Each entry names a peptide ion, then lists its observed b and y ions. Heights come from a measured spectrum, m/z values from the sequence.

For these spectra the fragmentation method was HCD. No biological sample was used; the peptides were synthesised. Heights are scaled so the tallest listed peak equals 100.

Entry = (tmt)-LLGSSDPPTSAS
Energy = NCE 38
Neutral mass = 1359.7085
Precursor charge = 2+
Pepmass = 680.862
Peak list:
1. 177.087:2 y2
2. 343.254:12 b1
3. 456.338:9 b2
4. 462.219:3 y5
5. 513.360:6 b3
6. 559.272:13 y6
7. 600.392:7 b4
8. 687.424:8 b5
9. 802.451:100 b6
10. 899.504:6 b7

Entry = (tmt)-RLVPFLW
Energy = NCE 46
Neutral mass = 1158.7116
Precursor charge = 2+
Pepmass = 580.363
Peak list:
1. 205.097:49 y1
2. 318.181:12 y2
3. 348.242:100 b4^2+
4. 386.271:74 b1
5. 421.776:27 b5^2+
6. 499.355:33 b2
7. 562.302:3 y4
8. 598.424:51 b3
9. 695.477:17 b4
10. 842.545:30 b5

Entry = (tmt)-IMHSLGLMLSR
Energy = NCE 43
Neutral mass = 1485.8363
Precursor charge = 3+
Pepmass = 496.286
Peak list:
1. 175.119:18 y1
2. 262.151:6 y2
3. 306.180:28 b3^2+
4. 343.254:60 b1
5. 349.696:21 b4^2+
6. 375.235:9 y3
7. 406.239:2 b5^2+
8. 434.749:8 b6^2+
9. 474.295:100 b2
10. 506.276:14 y4
11. 507.282:3 y9^2+
12. 611.354:8 b3
13. 619.360:6 y5
14. 676.381:32 y6
15. 698.386:3 b4
16. 789.465:10 y7
17. 868.491:1 b6
18. 876.497:7 y8

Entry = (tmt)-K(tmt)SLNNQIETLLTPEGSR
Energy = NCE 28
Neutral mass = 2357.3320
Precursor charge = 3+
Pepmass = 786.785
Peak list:
1. 319.172:21 y3
2. 394.276:7 b3^2+
3. 451.297:7 b4^2+
4. 508.319:14 b5^2+
5. 545.268:43 y5
6. 572.348:100 b6^2+
7. 628.890:100 b7^2+
8. 646.315:43 y6
9. 693.411:79 b8^2+
10. 743.935:64 b9^2+
11. 759.400:57 y7
12. 800.477:71 b10^2+
13. 857.019:50 b11^2+
14. 872.484:21 y8
15. 907.543:29 b12^2+
16. 973.531:29 y9
17. 1020.591:7 b14^2+
18. 1102.574:57 y10
19. 1215.658:21 y11

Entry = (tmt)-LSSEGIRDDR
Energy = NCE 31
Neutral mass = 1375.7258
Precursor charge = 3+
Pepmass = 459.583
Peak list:
1. 175.119:58 y1
2. 290.146:100 y2
3. 343.254:14 b1
4. 366.193:45 y6^2+
5. 405.173:18 y3
6. 430.286:15 b2
7. 486.787:9 b7^2+
8. 517.318:28 b3
9. 544.301:75 b8^2+
10. 601.814:43 b9^2+
11. 646.361:30 b4
12. 703.382:39 b5

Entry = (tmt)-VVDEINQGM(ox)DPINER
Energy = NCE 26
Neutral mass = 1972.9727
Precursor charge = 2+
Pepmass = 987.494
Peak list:
1. 175.119:6 y1
2. 304.162:1 y2
3. 329.239:11 b1
4. 418.204:3 y3
5. 428.307:7 b2
6. 543.334:25 b3
7. 628.341:100 y5
8. 672.377:8 b4
9. 743.368:2 y6
10. 785.461:10 b5
11. 899.504:5 b6
12. 1027.562:6 b7
13. 1075.484:2 y9
14. 1189.527:6 y10
15. 1231.619:2 b9
16. 1302.611:3 y11
17. 1346.646:40 b10
18. 1431.653:10 y12
19. 1546.680:3 y13
20. 1556.783:1 b12
21. 1645.749:4 y14
22. 1799.868:1 b14